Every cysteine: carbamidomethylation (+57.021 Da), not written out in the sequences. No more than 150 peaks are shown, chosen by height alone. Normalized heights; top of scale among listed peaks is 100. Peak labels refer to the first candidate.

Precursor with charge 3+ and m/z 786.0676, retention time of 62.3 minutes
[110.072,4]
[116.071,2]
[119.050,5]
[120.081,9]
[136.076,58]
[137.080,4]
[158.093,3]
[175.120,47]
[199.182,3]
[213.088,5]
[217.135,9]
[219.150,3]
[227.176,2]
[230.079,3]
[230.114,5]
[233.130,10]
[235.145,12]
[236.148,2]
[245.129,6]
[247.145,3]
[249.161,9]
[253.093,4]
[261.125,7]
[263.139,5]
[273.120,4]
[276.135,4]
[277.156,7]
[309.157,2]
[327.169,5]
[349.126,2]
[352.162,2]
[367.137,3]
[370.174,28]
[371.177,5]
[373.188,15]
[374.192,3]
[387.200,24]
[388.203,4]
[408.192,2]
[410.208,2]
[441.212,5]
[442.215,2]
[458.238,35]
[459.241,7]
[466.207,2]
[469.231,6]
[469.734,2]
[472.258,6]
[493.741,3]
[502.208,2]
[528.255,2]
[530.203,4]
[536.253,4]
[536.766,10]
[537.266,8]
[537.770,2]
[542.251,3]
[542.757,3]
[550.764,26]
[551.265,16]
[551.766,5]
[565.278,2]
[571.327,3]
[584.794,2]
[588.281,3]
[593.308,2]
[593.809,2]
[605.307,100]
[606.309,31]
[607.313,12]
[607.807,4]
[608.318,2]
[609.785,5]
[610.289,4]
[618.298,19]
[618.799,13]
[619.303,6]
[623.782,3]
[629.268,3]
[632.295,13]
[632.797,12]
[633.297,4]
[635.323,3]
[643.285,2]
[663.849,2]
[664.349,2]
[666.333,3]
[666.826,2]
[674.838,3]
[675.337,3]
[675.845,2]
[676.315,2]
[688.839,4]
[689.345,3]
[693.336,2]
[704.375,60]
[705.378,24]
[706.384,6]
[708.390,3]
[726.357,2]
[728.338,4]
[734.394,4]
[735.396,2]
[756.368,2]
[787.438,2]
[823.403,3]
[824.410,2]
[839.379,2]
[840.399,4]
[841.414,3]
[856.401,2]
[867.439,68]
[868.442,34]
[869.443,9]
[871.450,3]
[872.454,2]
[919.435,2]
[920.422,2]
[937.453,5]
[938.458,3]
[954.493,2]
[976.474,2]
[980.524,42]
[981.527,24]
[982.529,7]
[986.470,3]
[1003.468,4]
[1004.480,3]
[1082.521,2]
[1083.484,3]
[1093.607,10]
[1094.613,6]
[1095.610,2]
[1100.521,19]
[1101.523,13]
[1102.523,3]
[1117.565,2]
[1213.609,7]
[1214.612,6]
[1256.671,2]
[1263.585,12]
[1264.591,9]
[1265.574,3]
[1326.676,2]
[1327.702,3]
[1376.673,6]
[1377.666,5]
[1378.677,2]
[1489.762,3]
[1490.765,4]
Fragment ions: 110.07 imm(H) | 120.08 imm(F) | 136.08 imm(Y) | 137.08 imm(Y) isotope | 158.09 y1-NH3 | 175.12 y1 | 199.18 int(LL-CO) | 213.09 int(PD) | 217.14 int(PF-CO) | 219.15 int(VF-CO) | 227.18 int(LL) | 230.08 int(DN) | 233.13 a2 | 235.15 int(YV-CO) | 236.15 int(YV-CO) isotope | 245.13 int(PF) | 247.15 int(VF) | 249.16 int(YL-CO) | 253.09 int(HD) | 261.13 b2 | 263.14 int(YV) | 273.12 y2-NH3 | 276.14 int(FQ) | 277.16 int(YL) | 352.16 int(VHD) | 367.14 int(HDN) | 370.17 y3-NH3 | 371.18 y3-NH3 isotope | 373.19 int(PFQ) | 374.19 int(PFQ) isotope | 387.20 y3 | 388.20 y3 isotope | 408.19 b3 | 410.21 int(YVF) | 441.21 y4-NH3 | 442.22 y4-NH3 isotope | 458.24 y4 | 459.24 y4 isotope | 466.21 int(VHDN) | 472.26 int(PFQV) | 493.74 b8^2 | 530.20 int(HDNY) | 536.25 b4 | 542.25 b9-NH3^2 | 542.76 b9-NH3^2 isotope | 550.76 b9^2 | 551.27 b9^2 isotope | 551.77 b9^2 2nd isotope | 571.33 int(PFQVV) | 588.28 y5-NH3 | 605.31 y5 | 606.31 y5 isotope | 607.31 y5 2nd isotope | 608.32 y5 3rd isotope | 618.30 b5-NH3 | 619.30 b5-NH3 isotope | 623.78 b10-NH3^2 | 632.30 b10^2 | 632.80 b10^2 isotope | 633.30 b10^2 2nd isotope | 635.32 b5 | 688.84 b11^2 | 689.35 b11^2 isotope | 704.38 y6 | 705.38 y6 isotope | 706.38 y6 2nd isotope | 708.39 int(PFQVVH) | 734.39 b6 | 735.40 b6 isotope | 867.44 y7 | 868.44 y7 isotope | 869.44 y7 2nd isotope | 871.45 b7 | 872.45 b7 isotope | 980.52 y8 | 981.53 y8 isotope | 982.53 y8 2nd isotope | 986.47 b8 | 1083.48 b9-NH3 | 1093.61 y9 | 1094.61 y9 isotope | 1095.61 y9 2nd isotope | 1100.52 b9 | 1101.52 b9 isotope | 1102.52 b9 2nd isotope | 1256.67 y10 | 1263.59 b10 | 1264.59 b10 isotope | 1376.67 b11 | 1377.67 b11 isotope | 1378.68 b11 2nd isotope | 1489.76 b12 | 1490.77 b12 isotope
Likeliest peptide: YPFQVVHDNYLLYVFAPDR (confident)
Monoisotopic mass: 2355.1688 Da
Bond coverage: 16 of 18
From protein: Tyrosine-protein kinase ITK/TSK (ITK, Q08881)
Residues: 78-96
Species: Homo sapiens
Precursor neutral mass: 2355.181 Da
Residues whose order the peaks leave open: Y1-P2, P17-D18

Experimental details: Organism(s): Homo sapiens. Proteolysis was carried out with trypsin. Method used for fragmentation: HCD.